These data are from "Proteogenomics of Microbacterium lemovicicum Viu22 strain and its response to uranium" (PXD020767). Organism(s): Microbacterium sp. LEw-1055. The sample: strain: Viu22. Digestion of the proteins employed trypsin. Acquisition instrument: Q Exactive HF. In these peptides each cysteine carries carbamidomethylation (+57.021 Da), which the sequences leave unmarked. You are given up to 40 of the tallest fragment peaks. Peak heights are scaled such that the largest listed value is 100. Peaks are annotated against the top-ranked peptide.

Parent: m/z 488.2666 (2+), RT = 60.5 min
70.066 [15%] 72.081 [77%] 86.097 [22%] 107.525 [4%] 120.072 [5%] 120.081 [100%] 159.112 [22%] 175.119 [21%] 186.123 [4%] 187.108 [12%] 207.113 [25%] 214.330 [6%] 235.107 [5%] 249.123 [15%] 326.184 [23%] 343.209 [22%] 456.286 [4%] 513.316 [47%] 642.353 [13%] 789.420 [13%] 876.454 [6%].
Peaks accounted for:
175.12	y1
343.21	y3
456.29	y4
513.32	y5
642.35	y6
789.42	y7
876.45	y8
187.11	b2
326.18	y3-NH3
159.11	a2
207.11	int. SF-CO
235.11	int. SF
70.07	imm. P
72.08	imm. V
86.10	imm. L/I
120.08	imm. F
Putative peptide: VSFEGLPAR
Probability: 0.99
Chemical formula: C44H70N12O13
Calculated monoisotopic mass: 974.5185 Da
Error: +0.1 ppm
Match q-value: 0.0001
Residues the ladder does not order: P7-A8